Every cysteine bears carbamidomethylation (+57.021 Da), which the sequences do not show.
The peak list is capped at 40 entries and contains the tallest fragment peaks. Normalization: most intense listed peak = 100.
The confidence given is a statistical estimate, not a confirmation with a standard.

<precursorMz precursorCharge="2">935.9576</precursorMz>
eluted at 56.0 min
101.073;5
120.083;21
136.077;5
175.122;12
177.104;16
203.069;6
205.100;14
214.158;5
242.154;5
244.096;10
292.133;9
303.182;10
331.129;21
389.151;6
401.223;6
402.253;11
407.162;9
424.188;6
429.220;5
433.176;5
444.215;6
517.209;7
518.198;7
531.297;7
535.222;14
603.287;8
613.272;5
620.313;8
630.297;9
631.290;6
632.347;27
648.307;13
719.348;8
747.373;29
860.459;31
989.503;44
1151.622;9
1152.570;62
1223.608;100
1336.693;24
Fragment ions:
ion	m/z
y1	175.122
y2	303.182
y3	402.253
y4	531.297
y5	632.347
y6	747.373
y7	860.459
y8	989.503
y9	1152.570
y10	1223.608
y11	1336.693
b2	205.100
b3	292.133
b4	407.162
b5	535.222
b6	648.307
b7	719.348
b4-H2O	389.151
b5-H2O	517.209
b5-NH3	518.198
b6-H2O	630.297
a2	177.104
a6	620.313
internal SD	203.069
internal QI-CO	214.158
internal QI	242.154
internal DQ	244.096
internal SDQ	331.129
internal SDQI	444.215
imm. Q	101.073
imm. F	120.083
imm. Y	136.077
Call: GFSDQIAYEIDTEVQR [99%]
Modifications: none; Formula: C81H123N21O30; Precursor error: +14.0 ppm; Matched intensity: 92%; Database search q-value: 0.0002; Protein: ATP-dependent zinc metalloprotease FtsH (ftsH, A0A1D2KGM4); Observed mass: 1869.901 Da

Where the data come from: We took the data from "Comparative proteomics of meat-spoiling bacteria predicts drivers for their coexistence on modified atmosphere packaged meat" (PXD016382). Sample conditions: material: bacterial cells; medium: meat simulation medium; time: exponential growth phase. The proteins were cleaved with trypsin. Instrument: Q Exactive HF-X (fragmentation by HCD).